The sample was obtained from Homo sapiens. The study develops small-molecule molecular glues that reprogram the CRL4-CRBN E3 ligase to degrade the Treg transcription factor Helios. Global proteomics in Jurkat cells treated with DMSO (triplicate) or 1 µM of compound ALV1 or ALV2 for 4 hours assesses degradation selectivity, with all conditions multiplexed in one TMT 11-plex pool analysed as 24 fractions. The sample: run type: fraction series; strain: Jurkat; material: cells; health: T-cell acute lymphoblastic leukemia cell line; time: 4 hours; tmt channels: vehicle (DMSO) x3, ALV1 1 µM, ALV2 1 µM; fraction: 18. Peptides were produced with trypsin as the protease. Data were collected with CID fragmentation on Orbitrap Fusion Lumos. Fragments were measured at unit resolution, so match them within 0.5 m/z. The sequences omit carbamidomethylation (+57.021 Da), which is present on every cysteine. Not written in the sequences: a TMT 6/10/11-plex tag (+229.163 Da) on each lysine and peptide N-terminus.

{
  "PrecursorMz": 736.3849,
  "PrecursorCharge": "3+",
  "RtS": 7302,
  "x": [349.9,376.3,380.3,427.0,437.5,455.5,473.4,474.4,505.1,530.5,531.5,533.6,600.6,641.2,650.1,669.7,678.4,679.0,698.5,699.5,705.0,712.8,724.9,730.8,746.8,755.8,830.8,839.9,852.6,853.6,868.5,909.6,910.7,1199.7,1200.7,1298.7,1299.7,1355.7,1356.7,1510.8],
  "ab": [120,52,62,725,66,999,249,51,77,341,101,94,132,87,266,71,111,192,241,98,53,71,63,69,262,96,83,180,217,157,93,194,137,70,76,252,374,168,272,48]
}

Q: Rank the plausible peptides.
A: FAFSSEDEGVGPGPAGPK (firm)

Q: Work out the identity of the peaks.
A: y8^2 455.5; y7^2 427.0; y3 530.5; b10^2 650.1; b10 1298.7; y2 473.4; y5 698.5; y7 852.6; y8 909.6; b11 1355.7; y8 M+1 910.7; b9^2 600.6; y5^2 349.9; b11^2 678.4; y3 M+1 531.5; y5 M+1 699.5; b13^2 755.8; y10^2 533.6; b10-18^2 641.2; y9^2 505.1; b11-18^2 669.7; b9 1199.7; p-18^3 730.8; y1 376.3; y2 M+1 474.4

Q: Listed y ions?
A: y1, y2, y3, y5, y7, y8, y9 and y10.